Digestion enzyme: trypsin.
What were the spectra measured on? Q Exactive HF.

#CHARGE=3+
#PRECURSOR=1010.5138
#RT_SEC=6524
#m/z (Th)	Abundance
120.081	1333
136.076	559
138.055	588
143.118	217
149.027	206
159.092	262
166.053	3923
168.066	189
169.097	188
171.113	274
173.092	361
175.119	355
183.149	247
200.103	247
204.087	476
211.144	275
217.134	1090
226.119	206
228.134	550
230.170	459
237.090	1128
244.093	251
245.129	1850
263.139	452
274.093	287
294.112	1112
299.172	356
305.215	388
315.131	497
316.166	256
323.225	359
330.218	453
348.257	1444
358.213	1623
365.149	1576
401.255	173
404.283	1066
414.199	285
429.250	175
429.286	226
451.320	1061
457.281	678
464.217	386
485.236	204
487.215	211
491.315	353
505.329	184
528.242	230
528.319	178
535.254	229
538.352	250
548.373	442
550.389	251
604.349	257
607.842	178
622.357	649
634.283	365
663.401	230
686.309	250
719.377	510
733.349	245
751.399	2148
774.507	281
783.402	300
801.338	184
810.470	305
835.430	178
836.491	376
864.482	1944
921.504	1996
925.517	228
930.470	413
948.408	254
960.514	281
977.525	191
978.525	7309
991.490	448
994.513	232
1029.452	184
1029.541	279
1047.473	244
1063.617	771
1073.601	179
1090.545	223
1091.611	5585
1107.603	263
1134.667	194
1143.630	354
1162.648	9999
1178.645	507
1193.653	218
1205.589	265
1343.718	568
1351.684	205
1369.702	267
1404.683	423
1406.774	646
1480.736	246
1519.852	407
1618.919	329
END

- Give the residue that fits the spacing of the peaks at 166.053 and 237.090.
  The distance between the peaks is 71.037, which fits the residue mass of alanine (A), 71.037.

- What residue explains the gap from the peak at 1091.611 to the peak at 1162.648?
  The distance between the peaks is 71.037, which fits the residue mass of alanine (A), 71.037.

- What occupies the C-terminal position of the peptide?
  Methionine, written M.

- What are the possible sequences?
  (+304.21)-VSMELGGLAPFIVFDSANVDQAVAGAM(+15.99)
Match probability: 99%

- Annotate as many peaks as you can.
  120.081 -> imm F | 143.118 -> int. LG-CO | 166.053 -> y1 | 169.097 -> int. AP | 171.113 -> int. LG | 173.092 -> y2-CH4SO | 200.103 -> int. QA | 217.134 -> int. PF-CO | 228.134 -> int. LGG | 237.090 -> y2 | 244.093 -> int. DQ | 245.129 -> int. PF | 294.112 -> y3 | 299.172 -> int. QAV | 305.215 -> whole tag | 315.131 -> int. DQA | 316.166 -> int. APF | 358.213 -> int. PFI | 365.149 -> y4 | 404.283 -> b1 | 414.199 -> int. VDQA | 429.250 -> int. LAPF | 457.281 -> int. PFIV | 464.217 -> y5 | 491.315 -> b2 | 535.254 -> y6 | 604.349 -> b3-H2O | 622.357 -> b3 | 719.377 -> int. PFIVFD | 751.399 -> b4 | 836.491 -> a5 | 864.482 -> b5 | 921.504 -> b6 | 960.514 -> b7-H2O | 978.525 -> b7 | 1063.617 -> a8 | 1073.601 -> b8-H2O | 1091.611 -> b8 | 1162.648 -> b9 | 1406.774 -> b11 | 1519.852 -> b12 | 1618.919 -> b13

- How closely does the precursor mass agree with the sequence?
  The deviation from the calculated m/z of 1010.5143 is -0.5 ppm.